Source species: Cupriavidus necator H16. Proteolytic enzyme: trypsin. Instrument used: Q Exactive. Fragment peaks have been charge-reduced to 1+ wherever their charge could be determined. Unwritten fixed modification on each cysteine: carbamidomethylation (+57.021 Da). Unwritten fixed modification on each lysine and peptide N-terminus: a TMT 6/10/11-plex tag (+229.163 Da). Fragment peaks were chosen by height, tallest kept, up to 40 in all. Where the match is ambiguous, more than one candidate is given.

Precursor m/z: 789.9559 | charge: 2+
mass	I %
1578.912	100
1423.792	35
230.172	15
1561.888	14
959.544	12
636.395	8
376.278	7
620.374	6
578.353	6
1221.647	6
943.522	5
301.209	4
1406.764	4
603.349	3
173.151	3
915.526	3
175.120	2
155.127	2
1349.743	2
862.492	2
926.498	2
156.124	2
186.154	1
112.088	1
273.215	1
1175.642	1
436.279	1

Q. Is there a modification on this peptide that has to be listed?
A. No reportable modification.

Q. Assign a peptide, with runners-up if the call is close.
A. AYRPPEPYK
Est. probability: 99%
Also possible: none

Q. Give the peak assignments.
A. {"1578.912": "precursor", "230.172": "cleaved tag", "959.544": "y6", "636.395": "y3", "376.278": "y1", "620.374": "b3", "943.522": "b6", "301.209": "b1", "603.349": "b3-NH3", "915.526": "a6", "862.492": "y5", "926.498": "b6-NH3", "112.088": "immonium R-NH3", "273.215": "a1", "436.279": "a2"}

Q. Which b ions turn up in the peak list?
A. b1, b3 and b6.

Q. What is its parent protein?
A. Large ribosomal subunit protein uL6 (rplF, Q0K634), residues 150 to 158.

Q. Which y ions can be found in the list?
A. y1, y3, y5 and y6.